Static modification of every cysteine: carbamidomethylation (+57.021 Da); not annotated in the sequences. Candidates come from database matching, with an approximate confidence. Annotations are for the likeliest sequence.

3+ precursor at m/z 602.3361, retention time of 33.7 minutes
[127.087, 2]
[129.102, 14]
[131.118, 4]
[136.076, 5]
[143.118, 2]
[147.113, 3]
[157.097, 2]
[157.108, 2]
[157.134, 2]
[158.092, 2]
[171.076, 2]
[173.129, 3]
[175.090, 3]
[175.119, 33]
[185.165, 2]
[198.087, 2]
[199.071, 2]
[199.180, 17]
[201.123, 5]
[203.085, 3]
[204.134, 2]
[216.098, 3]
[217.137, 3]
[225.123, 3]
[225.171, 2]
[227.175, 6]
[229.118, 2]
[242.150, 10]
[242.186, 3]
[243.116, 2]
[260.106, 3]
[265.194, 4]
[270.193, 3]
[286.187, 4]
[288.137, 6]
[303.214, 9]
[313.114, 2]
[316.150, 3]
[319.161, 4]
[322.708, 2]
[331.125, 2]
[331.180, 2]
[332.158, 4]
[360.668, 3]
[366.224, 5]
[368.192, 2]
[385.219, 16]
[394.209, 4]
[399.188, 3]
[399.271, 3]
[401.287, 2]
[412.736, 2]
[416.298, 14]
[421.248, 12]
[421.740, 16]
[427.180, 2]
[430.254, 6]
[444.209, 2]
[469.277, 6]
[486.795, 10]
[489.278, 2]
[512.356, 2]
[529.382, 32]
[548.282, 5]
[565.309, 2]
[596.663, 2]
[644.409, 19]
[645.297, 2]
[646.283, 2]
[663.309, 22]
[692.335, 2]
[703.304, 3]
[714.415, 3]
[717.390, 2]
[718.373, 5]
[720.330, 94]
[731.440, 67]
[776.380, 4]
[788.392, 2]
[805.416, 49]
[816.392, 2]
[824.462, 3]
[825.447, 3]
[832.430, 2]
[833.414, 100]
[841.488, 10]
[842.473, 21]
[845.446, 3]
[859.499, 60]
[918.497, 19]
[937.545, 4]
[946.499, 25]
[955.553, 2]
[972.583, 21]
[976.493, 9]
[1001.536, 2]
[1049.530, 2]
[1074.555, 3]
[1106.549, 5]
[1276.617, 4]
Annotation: 833.414 = b7 | 720.330 = b6 | 731.440 = y6 | 859.499 = y7 | 805.416 = a7 | 175.119 = y1 | 529.382 = y4 | 946.499 = b8 | 663.309 = b5 | 972.583 = y8 | 842.473 = y7-NH3 | 644.409 = y5 | 199.180 = internal-II-CO | 421.740 = y7-NH3++ | 385.219 = b3 | 416.298 = y3 | 421.248 = y7-H2O++ | 486.795 = y8++ | 841.488 = y7-H2O | 242.150 = internal-IQ | 303.214 = y2 | 227.175 = internal-II | 430.254 = y7++ | 366.224 = y6++ | 136.076 = imm Y | 548.282 = b4 | 201.123 = internal-LD-CO | 332.158 = b5++ | 286.187 = y2-NH3 | 265.194 = y4++ | 1276.617 = b11 | 242.186 = internal-LK | 399.271 = y3-NH3 | 316.150 = internal-SDI | 360.668 = b6++ | 1074.555 = b9 | 216.098 = internal-QS | 714.415 = y6-NH3 | 703.304 = b6-NH3 | 270.193 = b2 | 955.553 = y8-NH3 | 127.087 = b2-NH3++ | 313.114 = internal-QSD-H2O | 331.125 = internal-QSD | 198.087 = internal-QS-H2O | 646.283 = b5-NH3 | 368.192 = b3-NH3 | 158.092 = y1-NH3 | 816.392 = b7-NH3 | 596.663 = precursor-NH3+++ | 692.335 = a6 | 512.356 = y4-NH3 | 322.708 = y5++ | 444.209 = internal-IQSD | 645.297 = b5-H2O | 157.108 = y1-H2O | 229.118 = internal-LD
Top candidate: RLDYDGIIQSDILKR (99%)
Calculated monoisotopic mass: 1803.9843 Da; Mass error: +1.2 ppm; Explained intensity: 83%; Bond coverage: 13 of 14; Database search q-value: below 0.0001; Stretches of unproven order: R1-L2

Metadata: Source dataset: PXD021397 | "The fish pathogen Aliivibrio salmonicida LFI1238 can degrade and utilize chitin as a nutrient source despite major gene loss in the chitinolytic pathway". The sample comes from Aliivibrio salmonicida LFI1238. The sample: strain: LFI1238; medium: minimal medium with 1% beta-chitin as sole carbon source; time: mid-exponential phase. Digestion enzyme: trypsin. Run on Q Exactive, fragmented with HCD.